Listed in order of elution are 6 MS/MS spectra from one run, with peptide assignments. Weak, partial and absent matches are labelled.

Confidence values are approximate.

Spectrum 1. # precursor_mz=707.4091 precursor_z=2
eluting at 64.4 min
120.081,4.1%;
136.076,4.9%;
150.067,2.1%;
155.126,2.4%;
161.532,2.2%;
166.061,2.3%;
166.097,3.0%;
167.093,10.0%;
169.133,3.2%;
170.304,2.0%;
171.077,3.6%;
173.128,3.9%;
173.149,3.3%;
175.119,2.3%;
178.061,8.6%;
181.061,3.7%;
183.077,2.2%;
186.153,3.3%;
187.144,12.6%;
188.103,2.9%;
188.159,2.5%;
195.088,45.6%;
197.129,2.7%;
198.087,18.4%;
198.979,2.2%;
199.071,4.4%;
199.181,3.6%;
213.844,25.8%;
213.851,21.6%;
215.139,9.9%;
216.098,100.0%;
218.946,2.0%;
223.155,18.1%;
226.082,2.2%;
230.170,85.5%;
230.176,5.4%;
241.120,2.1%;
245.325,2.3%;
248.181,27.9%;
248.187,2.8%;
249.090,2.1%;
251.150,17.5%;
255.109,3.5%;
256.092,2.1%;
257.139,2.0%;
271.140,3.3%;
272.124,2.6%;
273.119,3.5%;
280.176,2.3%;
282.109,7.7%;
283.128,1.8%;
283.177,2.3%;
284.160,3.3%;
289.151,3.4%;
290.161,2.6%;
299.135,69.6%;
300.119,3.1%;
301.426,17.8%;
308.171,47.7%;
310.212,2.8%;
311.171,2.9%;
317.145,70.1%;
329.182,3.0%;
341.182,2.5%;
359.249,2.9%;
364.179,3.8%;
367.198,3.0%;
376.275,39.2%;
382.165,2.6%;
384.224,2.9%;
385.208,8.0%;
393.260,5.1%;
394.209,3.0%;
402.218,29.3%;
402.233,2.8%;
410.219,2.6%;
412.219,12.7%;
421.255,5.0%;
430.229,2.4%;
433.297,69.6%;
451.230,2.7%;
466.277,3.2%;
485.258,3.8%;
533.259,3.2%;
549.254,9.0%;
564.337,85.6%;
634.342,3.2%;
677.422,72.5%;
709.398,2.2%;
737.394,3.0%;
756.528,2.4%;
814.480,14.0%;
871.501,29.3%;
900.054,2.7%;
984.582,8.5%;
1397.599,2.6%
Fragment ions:
y1 +K(tmt) 376.275
y2 +G 433.297
y3 +M 564.337
y4 +L 677.422
y5 +H 814.480
y6 +G 871.501
y7 +L 984.582
b2 +TN 216.098
b3 +T 317.145
b4 +L 430.229
b7 +LGH 737.394
y1-NH3 359.249
b2-H2O 198.087
b2-NH3 199.071
b3-H2O 299.135
b3-NH3 300.119
b4-H2O 412.219
a2 188.103
a3 289.151
a4 402.233
a7 709.398
int GH-CO 167.093
int TL-CO 187.144
int GH 195.088
int TL-H2O 197.129
int TL 215.139
int HL-CO 223.155
int HL 251.150
int LGH 308.171
int NTL-H2O 311.171
int NTL 329.182
int LLGH 421.255
intact tag 230.170
Candidates:
1) TNTLLGHLMGK(tmt) [99%]
Elemental formula: C59[13C]4H109N16[15N]O17S | Explained intensity: 74%

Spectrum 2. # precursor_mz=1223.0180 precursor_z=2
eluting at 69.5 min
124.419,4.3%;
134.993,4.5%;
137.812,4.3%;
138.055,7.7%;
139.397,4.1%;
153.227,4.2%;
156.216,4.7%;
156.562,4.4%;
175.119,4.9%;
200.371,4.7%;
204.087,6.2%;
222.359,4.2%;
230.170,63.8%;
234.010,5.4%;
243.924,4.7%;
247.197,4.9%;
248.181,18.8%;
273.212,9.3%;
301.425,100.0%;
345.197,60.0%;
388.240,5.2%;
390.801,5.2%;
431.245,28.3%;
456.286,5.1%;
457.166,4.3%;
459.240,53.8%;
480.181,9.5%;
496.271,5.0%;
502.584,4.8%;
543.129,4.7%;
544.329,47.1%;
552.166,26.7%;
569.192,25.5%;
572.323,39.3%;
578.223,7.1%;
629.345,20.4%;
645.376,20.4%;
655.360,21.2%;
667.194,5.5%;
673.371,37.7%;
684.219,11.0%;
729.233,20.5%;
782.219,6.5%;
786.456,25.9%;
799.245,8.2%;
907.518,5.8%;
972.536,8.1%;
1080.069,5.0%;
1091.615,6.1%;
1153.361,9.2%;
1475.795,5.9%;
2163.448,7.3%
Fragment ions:
y6 569.192
y7 +D 684.219
y8 +D 799.245
b1 +(tmt)-D 345.197
b2 +N 459.240
b3 +L 572.323
b4 +T 673.371
b5 +L 786.456
b6 +W 972.536
y6-NH3 552.166
y7-NH3 667.194
y8-NH3 782.219
y11-NH3 1153.361
b4-H2O 655.360
a2 431.245
a3 544.329
a4 645.376
intact tag 230.170
Candidates:
1) (tmt)-DNLTLWTSDQQDDDGGEGNN plus a sodium ion in place of a proton (+21.982 Da), site not determined [40%]

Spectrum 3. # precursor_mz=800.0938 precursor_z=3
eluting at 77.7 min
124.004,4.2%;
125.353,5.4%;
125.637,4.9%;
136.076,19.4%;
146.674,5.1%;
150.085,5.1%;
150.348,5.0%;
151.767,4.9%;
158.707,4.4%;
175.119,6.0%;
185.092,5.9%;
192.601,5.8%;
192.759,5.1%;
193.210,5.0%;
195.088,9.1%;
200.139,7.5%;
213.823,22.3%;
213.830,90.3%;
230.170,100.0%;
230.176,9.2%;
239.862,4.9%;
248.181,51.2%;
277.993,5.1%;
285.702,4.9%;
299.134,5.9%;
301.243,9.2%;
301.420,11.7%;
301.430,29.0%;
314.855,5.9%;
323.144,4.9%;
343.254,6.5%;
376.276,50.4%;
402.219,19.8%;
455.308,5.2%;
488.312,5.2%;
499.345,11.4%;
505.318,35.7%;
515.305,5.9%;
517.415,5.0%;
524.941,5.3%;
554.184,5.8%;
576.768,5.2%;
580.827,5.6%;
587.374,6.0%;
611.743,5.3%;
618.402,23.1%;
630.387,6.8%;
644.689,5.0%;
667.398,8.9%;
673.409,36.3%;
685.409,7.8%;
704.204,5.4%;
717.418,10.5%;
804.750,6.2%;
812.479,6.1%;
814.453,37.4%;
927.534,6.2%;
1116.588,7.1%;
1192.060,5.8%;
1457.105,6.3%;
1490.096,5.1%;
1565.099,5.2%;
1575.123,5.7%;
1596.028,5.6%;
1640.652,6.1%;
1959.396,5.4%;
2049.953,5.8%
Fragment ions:
y1 +K(tmt) 376.276
y2 +E 505.318
y3 +I 618.402
y5 +GH 812.479
b3 +(tmt)-VGL 499.345
b4 +M 630.387
b5 +S 717.418
b9-CH4SO 1116.588
a1 301.243
Imm-Y 136.076
intact tag 230.170
Candidates:
1) (tmt)-VGLMSM(ox)TTNLYEGHIEK(tmt) as its M+1 isotope [85%]
Elemental formula: C99[13C]8H175N23[15N]2O32S2 | Explained intensity: 33%

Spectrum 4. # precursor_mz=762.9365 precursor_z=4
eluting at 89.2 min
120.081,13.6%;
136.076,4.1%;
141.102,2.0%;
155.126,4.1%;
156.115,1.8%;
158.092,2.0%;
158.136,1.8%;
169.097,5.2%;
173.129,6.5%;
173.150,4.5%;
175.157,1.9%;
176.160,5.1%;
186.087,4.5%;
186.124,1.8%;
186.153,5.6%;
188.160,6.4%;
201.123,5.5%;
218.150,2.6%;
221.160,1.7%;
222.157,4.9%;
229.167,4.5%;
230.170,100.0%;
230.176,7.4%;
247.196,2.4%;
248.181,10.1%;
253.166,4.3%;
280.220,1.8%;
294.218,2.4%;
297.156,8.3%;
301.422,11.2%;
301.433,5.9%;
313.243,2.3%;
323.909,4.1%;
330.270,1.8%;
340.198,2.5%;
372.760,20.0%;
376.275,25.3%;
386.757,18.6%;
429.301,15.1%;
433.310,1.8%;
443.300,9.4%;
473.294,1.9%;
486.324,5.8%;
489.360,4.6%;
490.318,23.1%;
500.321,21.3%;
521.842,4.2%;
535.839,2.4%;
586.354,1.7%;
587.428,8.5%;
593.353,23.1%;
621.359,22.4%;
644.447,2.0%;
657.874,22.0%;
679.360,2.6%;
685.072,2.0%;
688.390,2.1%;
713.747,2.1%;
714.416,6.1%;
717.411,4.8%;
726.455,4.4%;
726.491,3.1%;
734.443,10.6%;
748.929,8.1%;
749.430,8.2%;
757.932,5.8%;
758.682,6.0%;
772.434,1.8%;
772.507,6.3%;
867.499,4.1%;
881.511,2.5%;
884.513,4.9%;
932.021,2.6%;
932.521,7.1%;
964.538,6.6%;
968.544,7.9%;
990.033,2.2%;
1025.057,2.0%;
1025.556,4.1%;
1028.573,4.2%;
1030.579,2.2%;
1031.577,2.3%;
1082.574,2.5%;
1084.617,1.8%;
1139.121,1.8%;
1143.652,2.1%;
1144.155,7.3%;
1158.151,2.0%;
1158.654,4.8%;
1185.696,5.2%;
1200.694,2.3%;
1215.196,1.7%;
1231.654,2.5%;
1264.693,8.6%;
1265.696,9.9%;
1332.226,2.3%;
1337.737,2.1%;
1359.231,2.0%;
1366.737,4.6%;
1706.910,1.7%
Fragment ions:
y1 +K(tmt) 376.275
y2 +N 490.318
y3 +M 621.359
y4 +L 734.443
y5 +F 881.511
y6 +S 968.544
y9 +PAQ 1264.693
y13²⁺ 867.499
y14²⁺ +E 932.021
y16²⁺ +AD 1025.057
b1 +(tmt)-K(tmt) 587.428
b1²⁺ 294.218
b2 +G 644.447
b3 +Q 772.507
b3²⁺ 386.757
b4²⁺ +L 443.300
b5²⁺ +N 500.321
b6²⁺ +A 535.839
b7 +D 1185.696
b7²⁺ 593.353
b8²⁺ +E 657.874
b9²⁺ +I 714.416
b10²⁺ +S 757.932
y2-NH3 473.294
y4-NH3 717.411
b10-H2O²⁺ 748.929
int PA-CO 141.102
int GQ-CO 158.092
int PA 169.097
int IS-CO 173.129
int GQ 186.087
int IS 201.123
int PAQ 297.156
Imm-F 120.081
intact tag 230.170
b10-H2O²⁺ 13C 749.430
y14²⁺ 13C 932.521
y16²⁺ 13C 1025.556
y9 13C 1265.696
Candidates:
1) (tmt)-K(tmt)GQLNADEISLRPAQSFLMNK(tmt) as its M+1 isotope [85%]
Elemental formula: C126[13C]12H230N33[15N]3O38S | Explained intensity: 64%

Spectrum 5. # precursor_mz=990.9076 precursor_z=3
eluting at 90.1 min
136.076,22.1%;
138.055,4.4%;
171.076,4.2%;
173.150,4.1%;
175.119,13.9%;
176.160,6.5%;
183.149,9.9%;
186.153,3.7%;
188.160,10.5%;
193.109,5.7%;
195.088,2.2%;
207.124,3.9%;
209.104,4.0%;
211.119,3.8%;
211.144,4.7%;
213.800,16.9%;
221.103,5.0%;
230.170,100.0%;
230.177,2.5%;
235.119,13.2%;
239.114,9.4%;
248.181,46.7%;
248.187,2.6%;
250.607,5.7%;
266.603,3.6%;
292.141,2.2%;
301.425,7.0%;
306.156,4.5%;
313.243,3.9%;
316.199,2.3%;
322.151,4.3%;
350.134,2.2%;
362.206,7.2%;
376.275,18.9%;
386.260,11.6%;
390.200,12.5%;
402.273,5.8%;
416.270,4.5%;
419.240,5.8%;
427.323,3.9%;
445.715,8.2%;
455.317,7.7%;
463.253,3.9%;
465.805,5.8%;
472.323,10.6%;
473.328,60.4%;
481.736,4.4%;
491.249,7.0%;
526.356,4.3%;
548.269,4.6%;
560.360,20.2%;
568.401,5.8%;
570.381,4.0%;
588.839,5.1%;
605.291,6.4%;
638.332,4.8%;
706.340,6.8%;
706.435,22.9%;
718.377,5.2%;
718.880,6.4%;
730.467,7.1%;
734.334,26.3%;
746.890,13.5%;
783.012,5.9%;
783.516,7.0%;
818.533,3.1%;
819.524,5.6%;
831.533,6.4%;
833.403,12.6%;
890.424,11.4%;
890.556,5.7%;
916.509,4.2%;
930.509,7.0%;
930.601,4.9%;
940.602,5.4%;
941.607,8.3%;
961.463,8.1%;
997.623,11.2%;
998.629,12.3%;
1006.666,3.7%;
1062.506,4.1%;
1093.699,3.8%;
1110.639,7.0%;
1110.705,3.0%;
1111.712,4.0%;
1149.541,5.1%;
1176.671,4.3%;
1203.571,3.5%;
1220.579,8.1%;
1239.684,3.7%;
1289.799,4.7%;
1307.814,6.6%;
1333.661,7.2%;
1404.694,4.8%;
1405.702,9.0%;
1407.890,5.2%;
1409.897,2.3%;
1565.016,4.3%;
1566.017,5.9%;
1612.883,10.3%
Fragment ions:
y1 +K(tmt) 376.275
y2 +P 473.328
y3 +S 560.360
y5 +GL 730.467
y7 +PL 940.602
y8 +G 997.623
y9 +I 1110.705
y11 +PK(tmt) 1565.016
y11²⁺ 783.012
y12²⁺ +A 818.533
b1 +(tmt)-C(cam) 390.200
b2 +T 491.249
b3 +G 548.269
b4 +G 605.291
b5 +E 734.334
b6 +V 833.403
b7 +G 890.424
b8 +A 961.463
b9 +T 1062.506
b10 +S 1149.541
b11 +A 1220.579
b12 +L 1333.661
b13 +A 1404.694
y2-H2O 455.317
b22-H2O²⁺ 1239.684
a1 362.206
a2 463.253
a5 706.340
int APK(tmt) 526.356
int PK(tmt)I 568.401
intact tag 230.170
y11²⁺ 13C 783.516
y7 13C 941.607
y8 13C 998.629
y9 13C 1111.712
b13 13C 1405.702
y11 13C 1566.017
Candidates:
1) (tmt)-C(cam)TGGEVGATSALAPK(tmt)IGPLGLSPK(tmt) as its M+2 isotope [99%]
Elemental formula: C123[13C]12H229N30[15N]3O38S | Explained intensity: 50%

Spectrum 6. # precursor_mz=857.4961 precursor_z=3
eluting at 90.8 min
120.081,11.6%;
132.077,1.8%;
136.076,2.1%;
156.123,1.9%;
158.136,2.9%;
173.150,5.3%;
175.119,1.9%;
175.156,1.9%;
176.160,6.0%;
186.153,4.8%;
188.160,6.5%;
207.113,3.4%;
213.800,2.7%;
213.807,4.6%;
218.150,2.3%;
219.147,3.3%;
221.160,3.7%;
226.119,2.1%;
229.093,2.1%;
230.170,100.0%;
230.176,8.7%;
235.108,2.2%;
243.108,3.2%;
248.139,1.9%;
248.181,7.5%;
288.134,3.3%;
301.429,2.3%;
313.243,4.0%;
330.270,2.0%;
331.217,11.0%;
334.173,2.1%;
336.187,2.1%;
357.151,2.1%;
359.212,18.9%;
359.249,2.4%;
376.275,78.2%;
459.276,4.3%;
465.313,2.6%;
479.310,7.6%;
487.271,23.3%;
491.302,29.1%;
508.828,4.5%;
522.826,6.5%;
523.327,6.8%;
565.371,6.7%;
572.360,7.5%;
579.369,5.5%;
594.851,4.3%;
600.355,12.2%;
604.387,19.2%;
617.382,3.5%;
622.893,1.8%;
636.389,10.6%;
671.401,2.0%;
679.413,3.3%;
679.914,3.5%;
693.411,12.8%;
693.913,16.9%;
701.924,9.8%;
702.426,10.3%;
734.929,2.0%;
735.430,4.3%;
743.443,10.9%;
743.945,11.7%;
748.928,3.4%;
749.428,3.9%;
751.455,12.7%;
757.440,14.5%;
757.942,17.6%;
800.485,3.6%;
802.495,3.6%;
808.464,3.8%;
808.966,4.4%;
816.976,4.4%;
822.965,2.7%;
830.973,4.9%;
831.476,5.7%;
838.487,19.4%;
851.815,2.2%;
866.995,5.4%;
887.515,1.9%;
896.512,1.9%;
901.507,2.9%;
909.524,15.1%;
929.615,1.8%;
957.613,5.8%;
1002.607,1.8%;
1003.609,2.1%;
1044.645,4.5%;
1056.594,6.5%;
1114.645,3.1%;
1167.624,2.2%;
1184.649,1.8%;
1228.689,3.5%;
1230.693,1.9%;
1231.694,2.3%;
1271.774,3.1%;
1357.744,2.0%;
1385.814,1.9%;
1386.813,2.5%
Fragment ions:
y1 +K(tmt) 376.275
y2 +D 491.302
y3 +I 604.387
y4 +F 751.455
y5 +S 838.487
y6 +A 909.524
y7 +F 1056.594
y8 +Q 1184.649
b1 +(tmt)-E 359.212
b2 +Q 487.271
b3 +I 600.355
b4 +K(tmt) 957.613
b4²⁺ 479.310
b5 +S 1044.645
b5²⁺ 522.826
b6²⁺ +L 579.369
b7 +N 1271.774
b7²⁺ 636.389
b8 +N 1385.814
b8²⁺ 693.411
b9²⁺ +Q 757.440
b10²⁺ +F 830.973
y1-NH3 359.249
y8-NH3 1167.624
b9-NH3²⁺ 748.928
a1 331.217
a2 459.276
a3 572.360
a4 929.615
int SF-CO 207.113
int NN 229.093
int SF 235.108
int NQ 243.108
int NNQ 357.151
Imm-F 120.081
intact tag 230.170
b5²⁺ 13C 523.327
b8²⁺ 13C 693.913
b9-NH3²⁺ 13C 749.428
b9²⁺ 13C 757.942
b10²⁺ 13C 831.476
b8 13C 1386.813
Candidates:
1) (tmt)-EQIK(tmt)SLNNQFASFIDK(tmt) as its M+1 isotope [99%]
Elemental formula: C108[13C]12H192N25[15N]3O33 | Explained intensity: 70%

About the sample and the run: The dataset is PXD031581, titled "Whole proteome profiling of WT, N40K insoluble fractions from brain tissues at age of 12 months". The sample analysed here came from Mus musculus. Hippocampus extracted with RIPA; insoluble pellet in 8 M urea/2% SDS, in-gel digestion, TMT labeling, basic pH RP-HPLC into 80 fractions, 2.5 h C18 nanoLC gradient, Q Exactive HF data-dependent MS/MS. Sample details: run type: fraction series; material: hippocampus; time: 12 months of age; extract: RIPA-insoluble fraction (8 M urea, 2% SDS); tmt mix: wild type and N40K transgenic; fraction: 28. Enzyme used for proteolysis: trypsin. Mass spectrometer: Q Exactive HF. Fragmentation method: HCD.